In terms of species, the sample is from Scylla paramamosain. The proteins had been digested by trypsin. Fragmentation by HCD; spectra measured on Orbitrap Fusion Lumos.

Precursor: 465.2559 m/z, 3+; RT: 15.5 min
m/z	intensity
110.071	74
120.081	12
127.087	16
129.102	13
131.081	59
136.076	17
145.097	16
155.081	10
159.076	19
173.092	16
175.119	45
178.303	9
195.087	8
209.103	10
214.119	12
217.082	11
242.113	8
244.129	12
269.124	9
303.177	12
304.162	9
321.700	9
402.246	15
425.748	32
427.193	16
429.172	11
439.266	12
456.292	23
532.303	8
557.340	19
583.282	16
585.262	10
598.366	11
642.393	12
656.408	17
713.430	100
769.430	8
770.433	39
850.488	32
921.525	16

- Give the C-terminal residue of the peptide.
  It is arginine (R).

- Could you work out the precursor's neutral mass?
  Neutral mass = 3 × (m/z − 1.00728) = 1392.746 Da.

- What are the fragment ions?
  175.119,y1 +R
456.292,y4 +PLA
557.340,y5 +T
656.408,y6 +V
713.430,y7 +G
850.488,y8 +H
425.748,y8++
921.525,y9 +A
532.303,y11++ +AA
159.076,b2 +SA
439.266,y4-NH3
242.113,b3-H2O
131.081,a2
145.097,int AT-CO
155.081,int AT-H2O
173.092,int AT
195.087,int HG
209.103,int AH
214.119,int AAA
244.129,int ATA
110.071,Imm-H

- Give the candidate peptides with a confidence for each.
  SATAAAAHGVTPLAR
Assignment confidence: confident
Alternatives: nothing close

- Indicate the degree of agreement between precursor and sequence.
  Computed m/z 465.2564, giving -1.1 ppm error.